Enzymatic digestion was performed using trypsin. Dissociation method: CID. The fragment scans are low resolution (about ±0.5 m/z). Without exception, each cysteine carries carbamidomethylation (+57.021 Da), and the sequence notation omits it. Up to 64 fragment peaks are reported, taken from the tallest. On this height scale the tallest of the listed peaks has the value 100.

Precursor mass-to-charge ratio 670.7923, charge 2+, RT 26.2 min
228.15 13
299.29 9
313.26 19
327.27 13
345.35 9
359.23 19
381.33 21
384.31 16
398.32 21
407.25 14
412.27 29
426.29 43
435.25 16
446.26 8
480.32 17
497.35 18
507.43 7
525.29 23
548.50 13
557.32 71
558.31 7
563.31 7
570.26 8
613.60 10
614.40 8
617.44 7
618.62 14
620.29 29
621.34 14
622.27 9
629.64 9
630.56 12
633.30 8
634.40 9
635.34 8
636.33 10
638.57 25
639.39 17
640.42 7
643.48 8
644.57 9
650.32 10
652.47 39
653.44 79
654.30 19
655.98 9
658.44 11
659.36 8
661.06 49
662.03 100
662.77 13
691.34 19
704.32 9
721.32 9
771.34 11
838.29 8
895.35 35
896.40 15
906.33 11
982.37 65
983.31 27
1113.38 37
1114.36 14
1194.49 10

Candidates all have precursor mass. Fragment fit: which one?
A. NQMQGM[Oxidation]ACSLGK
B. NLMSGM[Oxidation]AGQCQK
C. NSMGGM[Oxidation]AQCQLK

Select B (NLMSGM[Oxidation]AGQCQK).

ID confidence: confident, 99%
Peak annotations: 662.03 is precursor-H2O²⁺, 557.32 is y10²⁺, 982.37 is y9, 1113.38 is y10, 895.35 is y8, 620.29 is y5, 983.31 is y9 13C, 691.34 is y6, 359.23 is b3, 435.25 is y3, 896.40 is y8 13C, 1114.36 is y10 13C, 621.34 is y5 13C, 228.15 is b2, 906.33 is b9, 650.32 is b6, 1194.49 is b11, 721.32 is b7, 704.32 is b7-NH3, 838.29 is y7, 446.26 is b4, 633.30 is b6-NH3, 563.31 is y4